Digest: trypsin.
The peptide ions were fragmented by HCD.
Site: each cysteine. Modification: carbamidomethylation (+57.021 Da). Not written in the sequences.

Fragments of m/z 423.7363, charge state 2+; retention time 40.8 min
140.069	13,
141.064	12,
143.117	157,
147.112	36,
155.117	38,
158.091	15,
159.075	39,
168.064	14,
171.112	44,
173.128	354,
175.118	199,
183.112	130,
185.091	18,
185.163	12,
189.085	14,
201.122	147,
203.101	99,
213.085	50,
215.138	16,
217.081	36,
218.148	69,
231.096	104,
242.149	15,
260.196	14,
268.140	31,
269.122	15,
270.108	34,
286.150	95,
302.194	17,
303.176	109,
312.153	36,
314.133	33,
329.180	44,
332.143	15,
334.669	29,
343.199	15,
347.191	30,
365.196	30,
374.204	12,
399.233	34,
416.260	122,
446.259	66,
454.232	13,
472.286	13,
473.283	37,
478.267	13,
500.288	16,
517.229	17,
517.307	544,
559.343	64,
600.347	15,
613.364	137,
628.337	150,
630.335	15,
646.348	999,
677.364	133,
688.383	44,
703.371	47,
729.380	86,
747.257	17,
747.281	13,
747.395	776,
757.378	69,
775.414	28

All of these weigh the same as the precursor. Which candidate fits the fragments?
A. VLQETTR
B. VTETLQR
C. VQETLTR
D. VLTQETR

B (VTETLQR).

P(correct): 99%
Annotation: y_1-NH3 at 158.091 | a_2 at 173.128 | y_1 at 175.118 | b_2-H2O at 183.112 | b_2 at 201.122 | TE-CO internal at 203.101 | TE-H2O internal at 213.085 | TL internal at 215.138 | TE internal at 231.096 | LQ internal at 242.149 | y_2-NH3 at 286.150 | y_2 at 303.176 | b_3-H2O at 312.153 | TET-H2O internal at 314.133 | TET internal at 332.143 | y_6-H2O^2+ at 365.196 | y_6^2+ at 374.204 | y_3-NH3 at 399.233 | y_3 at 416.260 | y_4 at 517.307 | y_5-H2O at 628.337 | y_5 at 646.348 | y_6-H2O at 729.380 | y_6 at 747.395